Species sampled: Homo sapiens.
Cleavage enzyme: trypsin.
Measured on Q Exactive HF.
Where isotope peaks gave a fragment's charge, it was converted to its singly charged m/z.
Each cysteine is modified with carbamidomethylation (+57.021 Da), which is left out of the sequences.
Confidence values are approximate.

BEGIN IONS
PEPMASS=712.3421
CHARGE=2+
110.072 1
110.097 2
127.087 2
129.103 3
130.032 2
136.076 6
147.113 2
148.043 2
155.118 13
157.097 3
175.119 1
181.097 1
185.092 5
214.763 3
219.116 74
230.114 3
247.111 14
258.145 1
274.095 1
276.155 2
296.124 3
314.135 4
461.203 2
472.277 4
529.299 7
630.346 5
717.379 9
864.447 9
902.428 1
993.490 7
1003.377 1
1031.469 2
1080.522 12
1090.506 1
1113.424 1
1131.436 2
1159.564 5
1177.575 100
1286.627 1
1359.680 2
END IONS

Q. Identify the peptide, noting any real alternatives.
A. M[Oxidation]VPSEFSTGPVEK (high)

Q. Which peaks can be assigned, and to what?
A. 129.103 y1-H2O, 147.113 y1, 157.097 PS-CO internal, 185.092 PS internal, 219.116 a2, 247.111 b2, 258.145 y2-H2O, 276.155 y2, 296.124 PSE-H2O internal, 314.135 PSE internal, 461.203 PSEF internal, 472.277 y4, 529.299 y5, 630.346 y6, 717.379 y7, 864.447 y8, 993.490 y9, 1080.522 y10, 1159.564 y11-H2O, 1177.575 y11

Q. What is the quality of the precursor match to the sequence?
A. Theoretical m/z = 712.3423, thus error = -0.3 ppm.

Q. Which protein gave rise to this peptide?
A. INO80 complex subunit C (INO80C, Q6PI98), residues 64 to 76.